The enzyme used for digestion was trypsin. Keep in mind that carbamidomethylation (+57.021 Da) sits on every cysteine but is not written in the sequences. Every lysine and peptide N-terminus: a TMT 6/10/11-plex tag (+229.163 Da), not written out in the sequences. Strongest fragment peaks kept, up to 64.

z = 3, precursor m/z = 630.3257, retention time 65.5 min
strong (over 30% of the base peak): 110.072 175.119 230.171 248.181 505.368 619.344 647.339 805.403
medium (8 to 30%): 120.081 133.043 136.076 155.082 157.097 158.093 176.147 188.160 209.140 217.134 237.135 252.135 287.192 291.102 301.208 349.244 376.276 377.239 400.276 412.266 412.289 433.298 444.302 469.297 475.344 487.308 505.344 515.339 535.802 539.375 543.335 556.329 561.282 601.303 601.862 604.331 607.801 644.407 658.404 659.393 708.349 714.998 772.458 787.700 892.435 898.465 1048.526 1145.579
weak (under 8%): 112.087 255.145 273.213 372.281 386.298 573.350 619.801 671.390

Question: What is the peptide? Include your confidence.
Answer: GLSCPPGVSPFTMGPR
Confidence: 0.99

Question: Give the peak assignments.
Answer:
  175.119 y1
  561.282 y5
  708.349 y6
  805.403 y7
  892.435 y8
  1048.526 y10
  1145.579 y11
  287.192 b1
  400.276 b2
  487.308 b3
  647.339 b4
  898.465 b7
  158.093 y1-NH3
  255.145 y2-NH3
  469.297 b3-H2O
  372.281 a2
  619.344 a4
  252.135 int. PPG
  112.087 immonium R-NH3
  120.081 immonium F
  133.043 immonium C(cam)
  230.171 whole tag

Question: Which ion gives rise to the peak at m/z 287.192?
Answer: Peak at m/z 287.192, assigned b1: the first residue (G), charge 1+.

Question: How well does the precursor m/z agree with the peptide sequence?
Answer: Compared with the calculated m/z (630.3252), the error amounts to +0.8 ppm.

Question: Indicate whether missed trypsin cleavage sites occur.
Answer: Count: 0.

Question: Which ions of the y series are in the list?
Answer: y1, y5, y6, y7, y8, y10 and y11.